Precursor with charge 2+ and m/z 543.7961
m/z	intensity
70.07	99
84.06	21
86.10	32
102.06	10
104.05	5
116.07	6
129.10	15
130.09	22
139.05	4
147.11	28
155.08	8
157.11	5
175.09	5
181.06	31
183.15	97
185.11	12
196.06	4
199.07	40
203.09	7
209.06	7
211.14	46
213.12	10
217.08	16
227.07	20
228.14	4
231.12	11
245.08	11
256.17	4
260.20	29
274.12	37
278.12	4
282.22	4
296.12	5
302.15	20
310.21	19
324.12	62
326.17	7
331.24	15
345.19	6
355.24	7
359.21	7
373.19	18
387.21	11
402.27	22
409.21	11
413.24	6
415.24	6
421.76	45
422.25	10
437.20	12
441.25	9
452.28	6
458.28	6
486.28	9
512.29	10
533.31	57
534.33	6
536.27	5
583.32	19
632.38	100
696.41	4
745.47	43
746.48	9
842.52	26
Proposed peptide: EDPLVMAAIK (almost certain)
Mods: none; Theoretical neutral mass: 1085.5791 Da; Precursor error: -1.3 ppm; Matched intensity: 80%; Backbone bonds with an ion: 8 of 9; Organism: Apis mellifera; Measured neutral mass: 1085.578 Da; Order taken from the database: E1-D2
Marked peaks: y_6 632.38, imm. P 70.07, int PL-CO 183.15, b_3-H2O 324.12, y_5 533.31, int PL 211.14, y_8++ 421.76, y_7 745.47, int MAA 274.12, imm. L/I 86.10, y_2 260.20, y_1 147.11, y_8 842.52, y_4 402.27, y_1-NH3 130.09, int VMA 302.15, b_2-H2O 227.07, int PLV 310.21, int PLVMAA 583.32, int VMAA 373.19, a_2 217.08, y_1-H2O 129.10, y_3 331.24, b_4-H2O 437.20, b_2 245.08, int MAAI 387.21, int VM 231.12, int PLVMA 512.29, a_1 102.06, int PLVM 441.25, int MA 203.09, int DPL 326.17, int LVMA 415.24, b_5-H2O 536.27, int MA-CO 175.09, imm. M 104.05, int AAI 256.17

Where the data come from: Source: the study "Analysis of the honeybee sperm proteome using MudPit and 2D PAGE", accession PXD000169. Material from Apis mellifera was analysed. Experimental condition: material: sperm; time: adult male, 2-3 weeks after emergence; method: MudPIT, strong cation exchange then C18, Agilent QTOF. Enzymatic digestion was performed using trypsin.